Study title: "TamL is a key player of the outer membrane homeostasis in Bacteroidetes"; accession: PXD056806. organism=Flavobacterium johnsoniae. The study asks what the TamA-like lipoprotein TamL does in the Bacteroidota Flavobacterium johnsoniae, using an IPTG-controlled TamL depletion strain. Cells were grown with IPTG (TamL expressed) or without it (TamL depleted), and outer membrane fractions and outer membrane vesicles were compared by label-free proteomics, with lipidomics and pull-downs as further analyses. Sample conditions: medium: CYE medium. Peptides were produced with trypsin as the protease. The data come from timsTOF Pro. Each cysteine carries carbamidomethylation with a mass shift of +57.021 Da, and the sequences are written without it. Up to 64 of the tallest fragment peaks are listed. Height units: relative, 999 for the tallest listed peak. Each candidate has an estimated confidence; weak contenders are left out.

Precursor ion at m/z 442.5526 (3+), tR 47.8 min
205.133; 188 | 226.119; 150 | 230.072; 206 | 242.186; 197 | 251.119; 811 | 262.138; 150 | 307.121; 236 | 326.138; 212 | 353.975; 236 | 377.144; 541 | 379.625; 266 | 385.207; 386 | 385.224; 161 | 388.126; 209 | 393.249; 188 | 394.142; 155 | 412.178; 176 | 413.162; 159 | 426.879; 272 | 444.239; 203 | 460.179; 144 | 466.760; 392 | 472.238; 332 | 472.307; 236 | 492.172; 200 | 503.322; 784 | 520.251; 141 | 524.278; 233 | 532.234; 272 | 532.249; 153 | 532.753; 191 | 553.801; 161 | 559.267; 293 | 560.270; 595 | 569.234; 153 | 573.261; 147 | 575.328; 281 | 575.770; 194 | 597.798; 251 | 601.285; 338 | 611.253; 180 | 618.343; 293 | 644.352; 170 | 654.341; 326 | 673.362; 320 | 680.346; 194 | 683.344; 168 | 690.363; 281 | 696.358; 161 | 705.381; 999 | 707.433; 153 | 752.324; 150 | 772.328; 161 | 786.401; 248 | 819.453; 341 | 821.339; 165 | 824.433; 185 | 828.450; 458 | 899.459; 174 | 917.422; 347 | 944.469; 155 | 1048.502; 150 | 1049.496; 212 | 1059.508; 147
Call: MFDNLSDKLDK (confidence 0.99)
Mods: none; Formula: C57H92N14O20S; Theoretical neutral mass: 1324.6333 Da; Error: +2.0 ppm; Bonds covered: 7 of 10; Protein match: Signal recognition particle protein (ffh, A0A1M5KVF0); Residues: 1-11; Precursor neutral mass: 1324.636 Da
Fragment matches:
- y6, 705.381
- a2, 251.119
- y4, 503.322
- int(FDN), 377.144
- y8++, 466.760
- int(DKLD), 472.238
- y5, 618.343
- y10++, 597.798
- y9++, 524.278
- b9++, 532.753
- b3, 394.142
- y2, 262.138